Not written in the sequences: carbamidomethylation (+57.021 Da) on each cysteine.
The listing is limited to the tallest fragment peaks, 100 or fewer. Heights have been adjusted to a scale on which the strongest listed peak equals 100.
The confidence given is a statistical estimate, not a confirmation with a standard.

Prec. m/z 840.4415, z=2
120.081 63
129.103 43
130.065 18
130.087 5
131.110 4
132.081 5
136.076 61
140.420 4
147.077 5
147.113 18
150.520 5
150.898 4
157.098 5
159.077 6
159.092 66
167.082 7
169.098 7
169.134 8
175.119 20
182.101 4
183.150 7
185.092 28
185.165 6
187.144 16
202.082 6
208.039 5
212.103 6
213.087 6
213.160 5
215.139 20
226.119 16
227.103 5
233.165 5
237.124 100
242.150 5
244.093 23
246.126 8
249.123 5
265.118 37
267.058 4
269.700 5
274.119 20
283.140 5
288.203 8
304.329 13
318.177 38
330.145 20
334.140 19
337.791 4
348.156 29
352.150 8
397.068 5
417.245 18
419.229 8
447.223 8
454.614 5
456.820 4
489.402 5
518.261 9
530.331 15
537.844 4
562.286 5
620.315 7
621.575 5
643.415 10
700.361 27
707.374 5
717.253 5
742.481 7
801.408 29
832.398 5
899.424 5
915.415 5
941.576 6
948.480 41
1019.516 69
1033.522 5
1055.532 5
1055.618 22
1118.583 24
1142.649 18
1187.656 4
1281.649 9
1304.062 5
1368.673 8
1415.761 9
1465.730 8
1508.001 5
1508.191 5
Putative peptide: TYSWSNAQVILVGNK [confident]
Modifications: none; Theoretical neutral mass: 1678.8679 Da; Mass error: +0.3 ppm; Matched intensity: 39%; Order not fixed by the main ion series: T1-Y2, A7-Q8, G13-N14
Identified fragments: y1-H2O 129.10; y1-NH3 130.09; Y immonium 136.08; y1 147.11; W immonium 159.09; a2 237.12; b2 265.12; y3 318.18; b3-H2O 334.14; b3 352.15; y4 417.25; y5 530.33; y6 643.42; y7 742.48; y9 941.58; y10 1055.62; y11 1142.65; y13 1415.76

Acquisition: The proteins underwent trypsin digestion. Source instrument: Q Exactive.